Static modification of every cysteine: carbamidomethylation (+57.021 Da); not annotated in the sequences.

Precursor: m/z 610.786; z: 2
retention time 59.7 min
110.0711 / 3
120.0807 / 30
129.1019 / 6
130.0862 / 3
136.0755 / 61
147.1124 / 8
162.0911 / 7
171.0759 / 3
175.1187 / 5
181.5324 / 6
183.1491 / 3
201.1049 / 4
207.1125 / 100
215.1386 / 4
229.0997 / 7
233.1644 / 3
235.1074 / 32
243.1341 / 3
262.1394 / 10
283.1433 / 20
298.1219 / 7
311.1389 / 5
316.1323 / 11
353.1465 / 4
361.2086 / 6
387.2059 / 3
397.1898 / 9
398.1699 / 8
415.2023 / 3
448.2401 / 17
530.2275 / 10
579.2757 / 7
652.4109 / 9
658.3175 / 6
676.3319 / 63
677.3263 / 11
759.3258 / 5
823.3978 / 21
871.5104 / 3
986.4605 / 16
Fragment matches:
147.1124  y1
262.1394  y2
361.2086  y3
448.2401  y4
579.2757  y5
676.3319  y6
823.3978  y7
986.4605  y8
235.1074  b2
398.1699  b3
129.1019  y1-H2O
130.0862  y1-NH3
658.3175  y6-H2O
207.1125  a2
201.1049  internal PM-CO
229.0997  internal PM
283.1433  internal FY-CO
298.1219  internal PMS-H2O
311.1389  internal FY
316.1323  internal PMS
415.2023  internal PMSV
530.2275  internal PMSVD
120.0807  imm F
136.0755  imm Y
Suggested sequence: SFYFPMSVDK (0.99)
Calculated monoisotopic mass: 1219.5583 Da
Explained intensity: 85%
Bond coverage: 8 of 9
Protein: Coagulation factor XIII B chain (F13b, Q07968)
Precursor neutral mass: 1219.557 Da
Residues whose order the peaks leave open: S1-F2

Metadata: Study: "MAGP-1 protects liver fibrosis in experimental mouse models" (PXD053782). The analysed material came from Mus musculus. Digestion protease: trypsin. Run on LTQ Orbitrap Elite, fragmented with HCD.